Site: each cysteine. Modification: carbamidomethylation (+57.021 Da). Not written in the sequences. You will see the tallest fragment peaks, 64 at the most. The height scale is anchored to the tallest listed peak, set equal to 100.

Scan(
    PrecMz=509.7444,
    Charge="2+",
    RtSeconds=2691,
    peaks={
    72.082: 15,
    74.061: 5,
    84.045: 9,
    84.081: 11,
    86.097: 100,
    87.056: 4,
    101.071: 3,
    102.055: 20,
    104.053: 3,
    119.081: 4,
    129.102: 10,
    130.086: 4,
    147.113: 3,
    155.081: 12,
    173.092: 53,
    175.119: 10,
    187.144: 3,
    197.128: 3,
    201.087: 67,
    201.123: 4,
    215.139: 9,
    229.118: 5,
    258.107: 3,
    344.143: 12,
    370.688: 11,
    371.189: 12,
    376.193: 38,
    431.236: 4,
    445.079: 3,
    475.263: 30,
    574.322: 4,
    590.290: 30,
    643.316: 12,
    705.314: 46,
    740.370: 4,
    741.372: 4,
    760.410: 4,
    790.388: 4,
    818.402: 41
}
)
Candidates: {"AEIDDVGSGR": "very strong, 99%"}
Modified residues: none
Molecular formula: C40H67N13O18
Calculated monoisotopic mass: 1017.4727 Da
Precursor error: +1.5 ppm
Intensity explained: 78%
Backbone bonds with an ion: 6 of 9
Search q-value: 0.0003
Source protein: Glycine cleavage system P protein (GDCP, B8BX31)
Position in protein: 884-893
Residues whose order the peaks leave open: A1-E2, G7-G9
Identified fragments: 72.082 is imm(V) | 84.045 is imm(E-H2O) | 86.097 is imm(L/I) | 102.055 is imm(E) | 173.092 is a2 | 175.119 is y1 | 201.087 is b2 | 201.123 is internal-ID-CO | 229.118 is internal-ID | 344.143 is internal-IDD | 376.193 is y4 | 475.263 is y5 | 590.290 is y6 | 705.314 is y7 | 818.402 is y8

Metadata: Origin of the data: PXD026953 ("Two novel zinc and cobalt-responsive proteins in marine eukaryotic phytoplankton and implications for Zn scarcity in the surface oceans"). Experimental condition: organism: Thalassiosira pseudonana; strain: CCMP1335; material: whole cells; treatment: zinc added (no cobalt); time: log phase; medium: EDTA-buffered trace metal seawater medium. Proteolysis was carried out with trypsin. Spectra were acquired on Q Exactive.